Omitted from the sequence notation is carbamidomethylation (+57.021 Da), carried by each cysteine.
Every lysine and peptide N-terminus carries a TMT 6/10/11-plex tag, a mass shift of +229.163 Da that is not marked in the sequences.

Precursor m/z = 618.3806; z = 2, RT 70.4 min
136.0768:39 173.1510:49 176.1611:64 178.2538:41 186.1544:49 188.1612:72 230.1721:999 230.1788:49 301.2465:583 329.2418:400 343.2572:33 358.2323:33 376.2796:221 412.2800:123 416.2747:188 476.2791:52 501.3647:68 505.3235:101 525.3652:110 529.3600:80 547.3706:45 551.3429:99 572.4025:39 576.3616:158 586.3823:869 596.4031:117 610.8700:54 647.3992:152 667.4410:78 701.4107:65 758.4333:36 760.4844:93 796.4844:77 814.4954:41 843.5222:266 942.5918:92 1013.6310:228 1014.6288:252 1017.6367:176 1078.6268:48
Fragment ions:
y1 +K 376.2796
y2 +E 505.3235
y3 +A 576.3616
y4 +A 647.3992
y5 +L 760.4844
b1 +V 329.2418
b2 +M(ox) 476.2791
y6-CH4SO 843.5222
b2-CH4SO 412.2800
b3-CH4SO 525.3652
b4-CH4SO 596.4031
b5-CH4SO 667.4410
b6-CH4SO 796.4844
a1 301.2465
p-CH4SO 2+ 586.3823
tag ion 230.1721
Proposed sequence: VM(ox)LAAEK
Match confidence: near certain, 99%
Other contenders: none found
Theoretical neutral mass: 1234.7361 Da
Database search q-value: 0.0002
From protein: Transcriptional regulator, BadM/Rrf2 family (Dhaf_0818, B8FWZ5)
Protein's organism: Desulfitobacterium hafniense
Measured neutral mass: 1234.747 Da
Order not shown by the fragments: none

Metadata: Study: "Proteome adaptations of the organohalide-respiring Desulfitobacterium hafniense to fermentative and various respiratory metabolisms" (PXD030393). Source species: Desulfitobacterium hafniense DCB-2. Conditions of this sample: strain: DCB-2; material: cells; extract: OFF-Gel peptide fraction; fraction: 07. Enzyme: trypsin. MS/MS on Orbitrap Fusion Lumos, fragmentation by HCD.